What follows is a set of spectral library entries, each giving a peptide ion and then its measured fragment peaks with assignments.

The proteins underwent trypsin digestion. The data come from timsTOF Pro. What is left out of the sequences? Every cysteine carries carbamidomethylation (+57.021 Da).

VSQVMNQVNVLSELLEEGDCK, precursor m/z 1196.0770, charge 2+
307.143 2 "y2",
479.196 3 "y4",
608.232 6 "y5",
737.274 9 "y6",
771.353 2,
787.373 5 "b7",
787.399 2,
850.356 4 "y7",
850.386 2,
852.365 1,
886.445 8 "b8",
924.920 1,
963.442 2 "y8",
1000.478 1 "b9",
1039.488 1,
1096.945 1,
1099.557 5 "b10",
1174.546 1,
1179.073 1,
1179.526 2 "y10",
1180.516 2,
1192.924 1,
1198.226 1,
1213.654 1,
1292.603 2 "y11",
1978.929 2,
2374.129 7,
2391.148 100 "prec",
2393.274 3
ID confidence: 99%

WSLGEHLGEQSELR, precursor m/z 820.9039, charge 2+
556.241 2,
627.804 2 "y11++",
632.339 1 "y5",
710.320 3 "b6",
727.863 3 "y13++",
775.376 1,
800.409 1,
818.398 15 "y7",
931.481 1 "y8",
1009.469 1 "b9",
1015.480 1,
1047.534 2,
1068.541 1 "y9",
1079.537 3,
1167.578 1,
1253.607 4,
1367.697 6 "y12",
1454.719 7 "y13",
1604.772 2,
1605.775 2,
1622.785 15,
1622.885 2,
1639.709 2,
1640.800 100 "prec",
1642.606 1,
2465.098 3
ID confidence: 99%

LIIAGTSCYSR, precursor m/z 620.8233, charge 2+
227.174 9 "b2",
295.236 2,
340.255 4 "b3",
347.232 4,
369.162 3,
377.128 2,
400.256 7,
401.253 4,
426.218 3,
448.276 4,
463.696 2,
476.039 3,
477.143 3,
479.166 3,
533.784 2,
579.314 5,
585.249 8 "y4",
611.779 5,
612.267 3,
635.249 2,
672.273 5 "y5",
672.363 5,
673.278 6,
739.342 9,
773.320 27 "y6",
773.357 4,
812.331 3 "y7-H2O",
813.326 3 "y7-NH3",
830.342 91 "y7",
857.388 3,
868.388 11,
883.374 12 "y8-H2O",
901.380 100 "y8",
901.436 5,
969.434 19,
997.451 6,
1014.465 88 "y9",
1015.596 2,
1068.513 6,
1127.553 7 "y10"
ID confidence: 99%